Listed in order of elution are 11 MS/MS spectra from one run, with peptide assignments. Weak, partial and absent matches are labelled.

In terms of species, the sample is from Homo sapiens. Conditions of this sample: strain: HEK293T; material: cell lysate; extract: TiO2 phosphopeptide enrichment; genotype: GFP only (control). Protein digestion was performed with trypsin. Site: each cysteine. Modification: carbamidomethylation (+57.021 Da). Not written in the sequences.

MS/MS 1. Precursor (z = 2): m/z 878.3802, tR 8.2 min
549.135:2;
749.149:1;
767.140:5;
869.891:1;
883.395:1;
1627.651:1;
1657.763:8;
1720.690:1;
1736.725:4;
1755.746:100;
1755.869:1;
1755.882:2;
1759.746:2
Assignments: 1627.651 = y15 | 1755.746 = precursor
Candidate: KPEEDSSSNQS[+79.9663]PAATK
Est. probability: 30%
Other candidates: KPEEDSSS[+79.9663]NQSPAATK 10%; KPEEDS[+79.9663]SSNQSPAATK 5%; KPEEDSS[+79.9663]SNQSPAATK 5%; none of these 50%
The fragments leave the site open.
Neutral mass: 1754.746 Da

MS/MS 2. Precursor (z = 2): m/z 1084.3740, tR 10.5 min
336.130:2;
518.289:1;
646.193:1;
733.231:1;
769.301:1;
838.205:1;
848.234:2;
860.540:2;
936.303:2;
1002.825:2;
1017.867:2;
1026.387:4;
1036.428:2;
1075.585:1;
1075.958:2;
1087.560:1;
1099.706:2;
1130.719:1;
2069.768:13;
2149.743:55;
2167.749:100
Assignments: 336.130 = b3-H3PO4 | 518.289 = y4 | 646.193 = b5 | 733.231 = b6 | 848.234 = b7 | 1002.825 = b17-NH3^2+ | 2167.749 = precursor
Candidate: EHS[+79.9663]PDSDAYNS[+79.9663]GDDKNEK
Est. probability: 55%
Other candidates: EHS[+79.9663]PDSDAY[+79.9663]NSGDDKNEK 30%; none of these 15%
The fragments leave the site open.
From protein: Zinc finger CCCH domain-containing protein 13 (ZC3H13, Q5T200); Residues: 843-860; Organism: Homo sapiens; Neutral mass: 2166.733 Da

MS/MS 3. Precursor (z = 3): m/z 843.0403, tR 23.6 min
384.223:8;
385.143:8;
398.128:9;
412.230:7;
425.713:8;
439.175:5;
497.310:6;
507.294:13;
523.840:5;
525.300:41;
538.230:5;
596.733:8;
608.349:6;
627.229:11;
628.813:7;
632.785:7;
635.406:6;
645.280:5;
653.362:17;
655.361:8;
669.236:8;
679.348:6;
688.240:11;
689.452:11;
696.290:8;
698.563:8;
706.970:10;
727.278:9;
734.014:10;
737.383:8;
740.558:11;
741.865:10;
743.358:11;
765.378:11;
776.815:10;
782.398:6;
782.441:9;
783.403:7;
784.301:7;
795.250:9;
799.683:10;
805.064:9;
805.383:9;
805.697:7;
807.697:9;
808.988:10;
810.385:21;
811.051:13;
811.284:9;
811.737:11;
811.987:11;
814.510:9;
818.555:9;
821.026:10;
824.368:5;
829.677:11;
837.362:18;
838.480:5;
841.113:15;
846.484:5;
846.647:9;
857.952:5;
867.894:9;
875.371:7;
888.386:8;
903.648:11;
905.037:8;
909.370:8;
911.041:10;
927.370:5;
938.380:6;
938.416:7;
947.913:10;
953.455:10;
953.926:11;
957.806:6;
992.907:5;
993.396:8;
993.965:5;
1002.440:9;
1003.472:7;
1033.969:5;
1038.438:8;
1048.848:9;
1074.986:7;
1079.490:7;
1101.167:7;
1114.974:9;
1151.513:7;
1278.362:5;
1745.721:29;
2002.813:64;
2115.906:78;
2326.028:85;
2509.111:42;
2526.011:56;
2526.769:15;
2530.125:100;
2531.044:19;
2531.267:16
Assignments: 439.175 = y3 | 497.310 = a6 | 507.294 = b6-H2O | 525.300 = b6 | 653.362 = b7 | 765.378 = b8-NH3 | 782.398 = b8 | 784.301 = y6 | 810.385 = precursor-H3PO4^3+ | 824.368 = y14-H3PO4^2+ | 837.362 = precursor-NH3^3+ | 992.907 = y16-H2O^2+ | 993.396 = y16-NH3^2+ | 1079.490 = b20-H3PO4^2+ | 1114.974 = y18^2+ | 1745.721 = y14 | 2002.813 = y16 | 2115.906 = y17 | 2326.028 = y19
Candidate: GGSPIIQEPEEPSEHREESS[+79.9663]PR
Est. probability: 65%
Other candidates: GGSPIIQEPEEPSEHREES[+79.9663]SPR 10%; GGSPIIQEPEEPS[+79.9663]EHREESSPR 10%
The fragments leave the site open.
From protein: Ankyrin-2 (ANK2, Q01484); Residues: 3821-3842; Organism: Homo sapiens; Neutral mass: 2526.099 Da

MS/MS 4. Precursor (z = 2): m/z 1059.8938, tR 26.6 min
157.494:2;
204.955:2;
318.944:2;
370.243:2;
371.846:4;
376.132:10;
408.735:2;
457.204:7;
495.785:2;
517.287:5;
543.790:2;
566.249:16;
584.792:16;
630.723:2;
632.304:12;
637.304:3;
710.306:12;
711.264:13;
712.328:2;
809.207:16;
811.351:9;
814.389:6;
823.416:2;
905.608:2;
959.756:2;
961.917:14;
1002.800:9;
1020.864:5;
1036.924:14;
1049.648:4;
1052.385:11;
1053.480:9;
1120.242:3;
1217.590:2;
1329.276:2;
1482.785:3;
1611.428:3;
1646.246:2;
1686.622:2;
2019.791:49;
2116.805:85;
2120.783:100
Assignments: 376.132 = b3 | 710.306 = y5 | 809.207 = b6 | 811.351 = y6 | 1053.480 = y8
Candidate: CQSVS[+79.9663]S[+79.9663]AGELETENYER
Est. probability: 75%
Other candidates: CQS[+79.9663]VSS[+79.9663]AGELETENYER 10%; none of these 15%
The fragments leave the site open.
From protein: Trimethylguanosine synthase (TGS1, Q96RS0); Residues: 573-589; Organism: Homo sapiens; Neutral mass: 2117.773 Da

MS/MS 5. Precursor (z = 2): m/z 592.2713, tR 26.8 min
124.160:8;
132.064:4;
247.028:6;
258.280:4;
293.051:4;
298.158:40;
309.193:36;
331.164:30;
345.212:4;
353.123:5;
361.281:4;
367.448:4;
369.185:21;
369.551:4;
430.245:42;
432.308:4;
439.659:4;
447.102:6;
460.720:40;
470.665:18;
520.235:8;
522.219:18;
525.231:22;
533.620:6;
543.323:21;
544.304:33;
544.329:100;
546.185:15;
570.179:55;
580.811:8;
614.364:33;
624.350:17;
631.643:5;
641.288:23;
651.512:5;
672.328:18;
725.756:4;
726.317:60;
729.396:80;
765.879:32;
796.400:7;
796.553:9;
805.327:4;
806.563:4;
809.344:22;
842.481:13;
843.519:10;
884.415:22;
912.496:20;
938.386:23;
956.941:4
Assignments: 430.245 = y4 | 543.323 = y5 | 570.179 = b5 | 614.364 = y6 | 729.396 = y7 | 842.481 = y8 | 912.496 = y9-NH3
Candidate: S[+79.9663]SSLDALGPTR
Est. probability: 50%
Other candidates: SS[+79.9663]SLDALGPTR 40%; SSS[+79.9663]LDALGPTR 10%
The fragments leave the site open.
From protein: Uncharacterized protein C1orf198 (C1orf198, Q9H425); Residues: 173-183; Organism: Homo sapiens; Neutral mass: 1182.528 Da

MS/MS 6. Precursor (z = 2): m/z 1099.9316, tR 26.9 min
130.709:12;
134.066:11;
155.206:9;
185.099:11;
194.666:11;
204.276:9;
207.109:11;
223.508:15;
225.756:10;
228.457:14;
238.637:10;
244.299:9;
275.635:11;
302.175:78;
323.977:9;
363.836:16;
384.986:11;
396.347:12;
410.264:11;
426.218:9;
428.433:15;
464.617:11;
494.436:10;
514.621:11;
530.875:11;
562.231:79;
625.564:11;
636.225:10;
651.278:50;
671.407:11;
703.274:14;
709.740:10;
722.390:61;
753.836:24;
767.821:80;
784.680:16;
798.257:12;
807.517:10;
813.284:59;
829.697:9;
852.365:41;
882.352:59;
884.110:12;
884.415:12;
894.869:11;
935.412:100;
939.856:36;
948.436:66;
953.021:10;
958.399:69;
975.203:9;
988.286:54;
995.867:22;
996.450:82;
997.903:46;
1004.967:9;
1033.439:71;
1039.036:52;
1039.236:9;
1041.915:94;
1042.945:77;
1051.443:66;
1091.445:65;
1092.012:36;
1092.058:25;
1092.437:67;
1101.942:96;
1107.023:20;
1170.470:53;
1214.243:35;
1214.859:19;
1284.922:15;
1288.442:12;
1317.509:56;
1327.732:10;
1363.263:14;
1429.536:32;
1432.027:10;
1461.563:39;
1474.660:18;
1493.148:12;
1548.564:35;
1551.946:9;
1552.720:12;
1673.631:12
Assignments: 562.231 = b6-H2O | 651.278 = b7 | 882.352 = b9 | 1317.509 = y13 | 1548.564 = y15
Candidate: GGSYSQAACSDSAQGSDVS[+79.9663]LTA
Est. probability: 30%
Other candidates: GGSYSQAACSDSAQGS[+79.9663]DVSLTA 15%; GGSYSQAACSDS[+79.9663]AQGSDVSLTA 10%; none of these 45%
The fragments leave the site open.
Neutral mass: 2197.849 Da

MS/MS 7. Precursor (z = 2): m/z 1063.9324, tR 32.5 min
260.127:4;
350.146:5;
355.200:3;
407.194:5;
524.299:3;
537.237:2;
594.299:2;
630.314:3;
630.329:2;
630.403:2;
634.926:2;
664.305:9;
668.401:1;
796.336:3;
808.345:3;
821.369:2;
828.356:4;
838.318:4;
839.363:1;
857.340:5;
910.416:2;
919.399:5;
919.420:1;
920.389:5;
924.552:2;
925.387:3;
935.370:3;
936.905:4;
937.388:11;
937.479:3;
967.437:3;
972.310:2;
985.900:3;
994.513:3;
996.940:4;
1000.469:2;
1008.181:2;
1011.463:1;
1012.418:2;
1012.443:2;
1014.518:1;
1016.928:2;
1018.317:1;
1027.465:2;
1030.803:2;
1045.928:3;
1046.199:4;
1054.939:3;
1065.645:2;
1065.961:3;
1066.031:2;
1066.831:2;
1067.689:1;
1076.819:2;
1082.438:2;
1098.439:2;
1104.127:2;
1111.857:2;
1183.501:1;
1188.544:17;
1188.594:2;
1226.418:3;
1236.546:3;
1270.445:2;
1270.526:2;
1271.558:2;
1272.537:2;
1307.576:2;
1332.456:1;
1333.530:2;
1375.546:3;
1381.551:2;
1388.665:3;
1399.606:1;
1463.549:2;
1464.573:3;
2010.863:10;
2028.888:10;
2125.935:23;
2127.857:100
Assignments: 260.127 = b3 | 355.200 = b4-H2O | 407.194 = y3 | 630.314 = b7-H3PO4 | 664.305 = y5 | 857.340 = b8 | 1054.939 = precursor-H2O^2+ | 1082.438 = y9 | 1098.439 = b11-H2O | 1183.501 = y10 | 1270.526 = y11 | 1381.551 = y12-H2O | 1463.549 = b14
Candidate: SATLS[+79.9663]STESTASEMQEEMK
Est. probability: 35%
Other candidates: SATLSS[+79.9663]TESTASEMQEEMK 30%; SATLSST[+79.9663]ESTASEMQEEMK 20%; none of these 15%
The fragments leave the site open.
From protein: A-kinase anchor protein 12 (AKAP12, Q02952); Residues: 640-658; Organism: Homo sapiens; Neutral mass: 2125.850 Da

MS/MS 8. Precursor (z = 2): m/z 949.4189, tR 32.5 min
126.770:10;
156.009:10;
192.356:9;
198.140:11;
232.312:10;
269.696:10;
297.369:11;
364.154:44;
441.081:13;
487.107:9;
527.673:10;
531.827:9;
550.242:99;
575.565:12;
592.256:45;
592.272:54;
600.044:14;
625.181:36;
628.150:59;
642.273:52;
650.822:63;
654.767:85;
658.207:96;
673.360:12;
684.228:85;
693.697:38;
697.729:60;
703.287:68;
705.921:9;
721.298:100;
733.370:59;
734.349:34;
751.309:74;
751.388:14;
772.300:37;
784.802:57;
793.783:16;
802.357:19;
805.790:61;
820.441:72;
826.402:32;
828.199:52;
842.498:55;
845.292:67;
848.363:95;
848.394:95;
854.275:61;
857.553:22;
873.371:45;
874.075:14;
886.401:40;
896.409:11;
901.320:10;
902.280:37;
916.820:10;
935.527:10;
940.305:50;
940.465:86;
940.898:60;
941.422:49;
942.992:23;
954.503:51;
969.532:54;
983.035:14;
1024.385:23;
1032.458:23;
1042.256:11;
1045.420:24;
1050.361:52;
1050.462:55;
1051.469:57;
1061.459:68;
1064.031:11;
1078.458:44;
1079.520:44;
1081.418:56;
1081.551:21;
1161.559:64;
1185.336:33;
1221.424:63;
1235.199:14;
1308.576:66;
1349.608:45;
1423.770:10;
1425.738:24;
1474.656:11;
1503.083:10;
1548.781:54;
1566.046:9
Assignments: 364.154 = b3 | 550.242 = y4 | 592.256 = b5 | 703.287 = b6-H2O | 721.298 = b6 | 751.309 = y6 | 802.357 = b7-H2O | 848.363 = y7 | 940.898 = precursor-NH3^2+ | 1032.458 = b9-H2O | 1050.462 = b9 | 1051.469 = b9 iso1 | 1078.458 = y9
Candidate: SFEVEEVETPNST[+79.9663]PPR
Est. probability: 70%
Other candidates: SFEVEEVETPNS[+79.9663]TPPR 20%
The fragments leave the site open.
From protein: Septin-9 (SEPTIN9, Q9UHD8); Residues: 30-45; Organism: Homo sapiens; Neutral mass: 1896.823 Da

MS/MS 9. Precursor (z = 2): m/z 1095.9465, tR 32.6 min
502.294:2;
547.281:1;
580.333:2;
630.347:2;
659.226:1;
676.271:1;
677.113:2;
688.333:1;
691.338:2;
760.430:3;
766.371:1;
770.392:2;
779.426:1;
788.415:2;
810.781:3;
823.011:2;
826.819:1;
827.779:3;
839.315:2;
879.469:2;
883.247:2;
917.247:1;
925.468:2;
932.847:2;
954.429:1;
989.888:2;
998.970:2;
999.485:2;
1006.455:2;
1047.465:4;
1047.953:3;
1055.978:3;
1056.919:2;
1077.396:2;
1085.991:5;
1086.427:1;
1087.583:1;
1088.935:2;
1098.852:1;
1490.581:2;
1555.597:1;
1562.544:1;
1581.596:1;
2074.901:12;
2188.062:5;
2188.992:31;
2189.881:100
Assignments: 502.294 = b5 | 630.347 = b6 | 766.371 = y6 | 770.392 = b8-H2O | 788.415 = b8
Candidate: ITLSSQSASS[+79.9663]S[+79.9663]SEEGYLER
Est. probability: 10%
Other candidates: ITLSSQSASS[+79.9663]SS[+79.9663]EEGYLER 10%; ITLSSQSASSS[+79.9663]S[+79.9663]EEGYLER 10%; ITLSSQSAS[+79.9663]SSS[+79.9663]EEGYLER 10%; none of these 60%
The fragments leave the site open.
Neutral mass: 2189.878 Da

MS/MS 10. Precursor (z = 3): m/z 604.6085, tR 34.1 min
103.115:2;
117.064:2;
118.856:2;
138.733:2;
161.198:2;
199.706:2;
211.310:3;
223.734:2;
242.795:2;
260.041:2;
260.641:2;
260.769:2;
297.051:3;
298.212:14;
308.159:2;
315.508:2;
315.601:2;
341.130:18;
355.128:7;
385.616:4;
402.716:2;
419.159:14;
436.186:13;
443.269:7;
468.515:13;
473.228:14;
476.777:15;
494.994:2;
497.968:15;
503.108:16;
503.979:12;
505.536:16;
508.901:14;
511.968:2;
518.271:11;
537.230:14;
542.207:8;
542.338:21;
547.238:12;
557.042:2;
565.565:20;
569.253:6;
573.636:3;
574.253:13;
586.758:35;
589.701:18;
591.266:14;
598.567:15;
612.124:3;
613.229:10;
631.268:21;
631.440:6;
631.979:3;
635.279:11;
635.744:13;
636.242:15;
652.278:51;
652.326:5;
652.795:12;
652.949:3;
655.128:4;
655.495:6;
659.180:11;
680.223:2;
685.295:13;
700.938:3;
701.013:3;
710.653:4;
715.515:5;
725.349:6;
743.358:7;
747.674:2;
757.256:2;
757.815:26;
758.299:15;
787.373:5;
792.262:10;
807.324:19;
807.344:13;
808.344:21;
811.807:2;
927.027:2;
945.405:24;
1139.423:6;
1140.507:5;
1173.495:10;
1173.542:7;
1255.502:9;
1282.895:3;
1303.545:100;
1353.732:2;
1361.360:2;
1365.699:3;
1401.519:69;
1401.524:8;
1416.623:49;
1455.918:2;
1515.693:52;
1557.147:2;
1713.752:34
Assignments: 298.212 = b3 | 419.159 = y3-NH3 | 436.186 = y3 | 443.269 = internal VVLM | 505.536 = y13^3+ | 542.338 = b5 | 586.758 = y11-H3PO4^2+ | 613.229 = y5-NH3 | 635.744 = y11^2+ | 636.242 = y11^2+ iso1 | 652.278 = y12-H3PO4^2+ | 725.349 = y6-H2O | 743.358 = y6 | 757.815 = y13^2+ | 807.344 = y14^2+ | 945.405 = y8 | 1303.545 = y12-H3PO4 | 1401.519 = y12 | 1416.623 = y13-H3PO4 | 1515.693 = y14-H3PO4
Candidate: VVVLMGS[+79.9663]TSDLGHCEK
Est. probability: 70%
Other candidates: VVVLMGST[+79.9663]SDLGHCEK 15%; none of these 15%
The fragments leave the site open.
From protein: Bifunctional phosphoribosylaminoimidazole carboxylase/phosphoribosylaminoimidazole succinocarboxamide synthetase (PAICS, P22234); Residues: 268-283; Organism: Homo sapiens; Neutral mass: 1810.804 Da

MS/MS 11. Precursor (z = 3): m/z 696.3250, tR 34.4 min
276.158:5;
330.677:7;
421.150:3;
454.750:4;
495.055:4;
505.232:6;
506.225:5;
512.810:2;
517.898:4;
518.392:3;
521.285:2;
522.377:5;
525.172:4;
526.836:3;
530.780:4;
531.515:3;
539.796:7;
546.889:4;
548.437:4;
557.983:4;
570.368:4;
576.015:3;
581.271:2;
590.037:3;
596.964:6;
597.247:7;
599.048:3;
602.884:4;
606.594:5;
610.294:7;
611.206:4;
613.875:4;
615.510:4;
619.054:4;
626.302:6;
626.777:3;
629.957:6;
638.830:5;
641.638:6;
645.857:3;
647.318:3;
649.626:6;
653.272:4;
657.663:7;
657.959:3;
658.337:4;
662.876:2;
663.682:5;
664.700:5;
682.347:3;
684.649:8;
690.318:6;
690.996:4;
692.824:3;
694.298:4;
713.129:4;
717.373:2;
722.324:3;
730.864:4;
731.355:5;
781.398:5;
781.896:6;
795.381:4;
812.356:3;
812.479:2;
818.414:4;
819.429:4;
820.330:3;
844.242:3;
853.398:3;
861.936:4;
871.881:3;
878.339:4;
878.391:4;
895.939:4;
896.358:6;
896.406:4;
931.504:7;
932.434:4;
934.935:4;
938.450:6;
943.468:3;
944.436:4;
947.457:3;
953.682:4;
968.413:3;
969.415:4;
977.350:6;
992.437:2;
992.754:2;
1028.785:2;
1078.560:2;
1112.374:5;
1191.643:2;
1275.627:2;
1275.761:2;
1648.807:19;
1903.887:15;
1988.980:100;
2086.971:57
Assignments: 276.158 = y2 | 421.150 = b4-H2O | 454.750 = b10-H3PO4^2+ | 581.271 = y10-NH3^2+ | 653.272 = y5 | 690.318 = precursor-H2O^3+ | 730.864 = y13^2+ | 781.398 = y14^2+ | 781.896 = y14^2+ iso1 | 812.356 = b8 | 938.450 = y18-H3PO4^2+ | 968.413 = y8 | 1275.627 = y11 | 1648.807 = y15 | 2086.971 = precursor
Candidate: LS[+79.9663]SASTGKPPLSVEDDFEK
Est. probability: 70%
Other candidates: LSS[+79.9663]ASTGKPPLSVEDDFEK 20%
The fragments leave the site open.
Neutral mass: 2085.953 Da